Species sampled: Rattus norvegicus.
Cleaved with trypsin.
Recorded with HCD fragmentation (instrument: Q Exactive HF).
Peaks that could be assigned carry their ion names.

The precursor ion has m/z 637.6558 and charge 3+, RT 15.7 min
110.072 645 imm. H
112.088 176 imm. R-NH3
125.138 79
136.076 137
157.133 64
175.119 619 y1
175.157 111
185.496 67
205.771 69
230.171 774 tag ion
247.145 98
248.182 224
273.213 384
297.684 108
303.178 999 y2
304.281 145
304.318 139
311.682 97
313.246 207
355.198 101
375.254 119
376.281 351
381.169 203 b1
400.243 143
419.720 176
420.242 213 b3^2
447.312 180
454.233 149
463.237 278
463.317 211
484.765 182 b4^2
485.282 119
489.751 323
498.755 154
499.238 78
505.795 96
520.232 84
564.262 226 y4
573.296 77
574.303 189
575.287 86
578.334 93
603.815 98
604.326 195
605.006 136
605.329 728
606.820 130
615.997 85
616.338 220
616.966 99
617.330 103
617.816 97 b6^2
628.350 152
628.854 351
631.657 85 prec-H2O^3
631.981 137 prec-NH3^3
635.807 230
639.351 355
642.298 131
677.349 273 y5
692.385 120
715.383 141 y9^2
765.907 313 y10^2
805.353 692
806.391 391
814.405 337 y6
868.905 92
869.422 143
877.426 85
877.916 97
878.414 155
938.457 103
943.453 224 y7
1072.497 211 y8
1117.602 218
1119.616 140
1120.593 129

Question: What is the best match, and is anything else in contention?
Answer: [+229.1629]-C[+47.9847]TK[+229.1629]EEHLC[+57.0215]TQR
P(correct): 0.90

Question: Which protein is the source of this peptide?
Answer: Tropomyosin alpha-3 chain (Tpm3, Q63610), residues 226 to 236.